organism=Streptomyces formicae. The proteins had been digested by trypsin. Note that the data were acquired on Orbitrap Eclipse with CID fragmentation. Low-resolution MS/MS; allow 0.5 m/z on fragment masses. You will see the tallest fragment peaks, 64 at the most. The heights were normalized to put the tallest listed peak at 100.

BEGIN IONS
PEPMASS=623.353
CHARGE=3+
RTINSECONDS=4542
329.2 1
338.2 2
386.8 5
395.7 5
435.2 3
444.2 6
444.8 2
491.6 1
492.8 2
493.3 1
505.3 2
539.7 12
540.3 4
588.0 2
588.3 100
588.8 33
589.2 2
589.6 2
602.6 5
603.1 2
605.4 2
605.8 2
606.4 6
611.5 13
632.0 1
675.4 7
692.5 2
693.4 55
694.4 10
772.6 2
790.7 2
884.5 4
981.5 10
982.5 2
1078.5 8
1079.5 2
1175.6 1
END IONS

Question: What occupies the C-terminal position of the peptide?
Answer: R (arginine).

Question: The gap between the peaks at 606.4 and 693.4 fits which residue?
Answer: The two peaks differ by 87.0; this matches serine (S), residue mass 87.0.

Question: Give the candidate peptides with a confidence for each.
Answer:
* (tmtpro)-SITSPPPPEALDALR - 99%

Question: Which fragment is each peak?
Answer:
ion	m/z
b5(2+)	395.7
y10(2+)	539.7
y11(2+)	588.3
b3	606.4
b4-H2O	675.4
b4	693.4
b4 iso1	694.4
y8	884.5
y9	981.5
y9 iso1	982.5
y10	1078.5
y10 iso1	1079.5